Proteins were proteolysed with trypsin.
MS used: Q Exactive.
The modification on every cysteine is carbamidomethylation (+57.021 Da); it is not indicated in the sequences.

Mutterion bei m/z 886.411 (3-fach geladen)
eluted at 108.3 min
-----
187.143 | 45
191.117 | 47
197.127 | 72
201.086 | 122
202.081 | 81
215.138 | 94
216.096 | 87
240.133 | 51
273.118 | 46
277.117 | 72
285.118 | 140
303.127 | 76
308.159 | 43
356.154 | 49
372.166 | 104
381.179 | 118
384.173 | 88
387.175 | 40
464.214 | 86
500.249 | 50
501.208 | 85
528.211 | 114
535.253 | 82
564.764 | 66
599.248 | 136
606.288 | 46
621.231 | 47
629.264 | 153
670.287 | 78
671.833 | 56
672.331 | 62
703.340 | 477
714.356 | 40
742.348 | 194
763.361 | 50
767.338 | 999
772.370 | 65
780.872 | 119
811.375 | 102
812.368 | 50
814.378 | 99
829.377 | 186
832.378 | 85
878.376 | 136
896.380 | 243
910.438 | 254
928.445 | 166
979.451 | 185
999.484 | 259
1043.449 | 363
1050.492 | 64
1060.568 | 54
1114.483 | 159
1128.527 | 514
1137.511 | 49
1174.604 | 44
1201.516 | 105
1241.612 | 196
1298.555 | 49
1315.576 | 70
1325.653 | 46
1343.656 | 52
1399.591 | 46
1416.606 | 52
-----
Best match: AYHEQLSVAEITNSAFEPSSM(+15.99)MAK (85%) or none of these (15%)
PTMs: oxidation on M21
Theoretical neutral mass: 2656.2149 Da
Matched intensity: 83%
Stretches of unproven order: A1-H3, S19-K24
Interpreted peaks: 187.143 int IT-28, 197.127 int IT-18, 201.086 int AE, 202.081 int NS, 215.138 int IT, 216.096 int TN, 273.118 int NSA, 277.117 int FE, 285.118 int TNS-18, 303.127 int TNS, 372.166 b3, 384.173 y7^2+, 500.249 b9^2+, 501.208 b4, 564.764 b10^2+, 606.288 y6-64, 621.231 int PSSM(+15.99)MA, 629.264 b5, 670.287 y6, 671.833 b12^2+, 672.331 b12^2+ isotope, 703.340 y7-64, 714.356 a6, 742.348 b6, 763.361 b14-18^2+, 767.338 y7, 772.370 b14^2+, 811.375 b7-18, 829.377 b7, 832.378 y8-64, 878.376 y8-18, 896.380 y8, 910.438 b8-18, 928.445 b8, 979.451 y9-64, 999.484 b9, 1043.449 y9, 1050.492 y10-64, 1114.483 y10, 1128.527 b10, 1137.511 y11-64, 1201.516 y11, 1241.612 b11, 1399.591 y13-17, 1416.606 y13